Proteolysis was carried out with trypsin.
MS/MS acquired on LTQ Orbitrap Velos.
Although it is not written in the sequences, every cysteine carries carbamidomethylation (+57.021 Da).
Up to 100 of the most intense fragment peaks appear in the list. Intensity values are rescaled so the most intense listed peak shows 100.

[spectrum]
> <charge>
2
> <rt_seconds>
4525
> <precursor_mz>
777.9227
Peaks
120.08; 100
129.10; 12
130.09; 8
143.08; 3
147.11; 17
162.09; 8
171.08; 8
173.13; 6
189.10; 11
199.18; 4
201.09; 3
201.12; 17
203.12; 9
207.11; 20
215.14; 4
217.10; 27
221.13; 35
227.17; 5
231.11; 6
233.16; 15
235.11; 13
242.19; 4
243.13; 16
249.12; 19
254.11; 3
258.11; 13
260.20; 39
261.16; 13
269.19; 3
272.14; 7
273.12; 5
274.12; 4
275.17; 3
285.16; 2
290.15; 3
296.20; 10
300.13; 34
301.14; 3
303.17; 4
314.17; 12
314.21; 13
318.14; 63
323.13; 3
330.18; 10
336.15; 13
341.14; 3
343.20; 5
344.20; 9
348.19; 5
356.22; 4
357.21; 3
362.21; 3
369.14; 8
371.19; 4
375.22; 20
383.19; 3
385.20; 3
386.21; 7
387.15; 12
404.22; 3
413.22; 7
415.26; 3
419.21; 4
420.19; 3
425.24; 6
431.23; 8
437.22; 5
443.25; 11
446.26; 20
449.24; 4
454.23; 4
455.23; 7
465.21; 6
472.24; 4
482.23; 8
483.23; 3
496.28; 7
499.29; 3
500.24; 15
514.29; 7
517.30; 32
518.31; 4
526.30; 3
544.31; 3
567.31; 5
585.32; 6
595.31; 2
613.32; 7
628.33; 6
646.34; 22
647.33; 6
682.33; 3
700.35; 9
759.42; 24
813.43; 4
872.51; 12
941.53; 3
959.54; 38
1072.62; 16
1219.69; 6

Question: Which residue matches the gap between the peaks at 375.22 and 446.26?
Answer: Measured gap 71.04 versus residue mass 71.04: a match to alanine (A).

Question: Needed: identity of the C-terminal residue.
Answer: Lysine [K].

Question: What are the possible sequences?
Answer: FSTFLSLLEAADLK
Conf.: 99%
Close rivals: none

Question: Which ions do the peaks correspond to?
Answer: 147.11 -> y1 | 260.20 -> y2 | 375.22 -> y3 | 446.26 -> y4 | 517.30 -> y5 | 646.34 -> y6 | 759.42 -> y7 | 872.51 -> y8 | 959.54 -> y9 | 1072.62 -> y10 | 1219.69 -> y11 | 235.11 -> b2 | 336.15 -> b3 | 483.23 -> b4 | 129.10 -> y1-H2O | 130.09 -> y1-NH3 | 242.19 -> y2-H2O | 357.21 -> y3-H2O | 499.29 -> y5-H2O | 628.33 -> y6-H2O | 941.53 -> y9-H2O | 217.10 -> b2-H2O | 318.14 -> b3-H2O | 465.21 -> b4-H2O | 207.11 -> a2 | 455.23 -> a4 | 143.08 -> internal AA | 173.13 -> internal LS-CO | 199.18 -> internal LL-CO | 201.09 -> internal EA | 201.12 -> internal LS | 215.14 -> internal LE-CO | 221.13 -> internal TF-CO | 227.17 -> internal LL | 231.11 -> internal TF-H2O | 233.16 -> internal FL-CO | 243.13 -> internal LE | 249.12 -> internal TF | 258.11 -> internal AAD | 261.16 -> internal FL | 296.20 -> internal LSL-H2O | 314.17 -> internal LEA | 314.21 -> internal LSL | 330.18 -> internal FLS-H2O | 344.20 -> internal TFL-H2O | 348.19 -> internal FLS | 356.22 -> internal LLE | 362.21 -> internal TFL | 371.19 -> internal AADL | 387.15 -> internal EAAD | 443.25 -> internal SLLE | 449.24 -> internal STFL | 120.08 -> immonium F

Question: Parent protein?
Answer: Periostin (POSTN, Q15063), residues 509 to 522.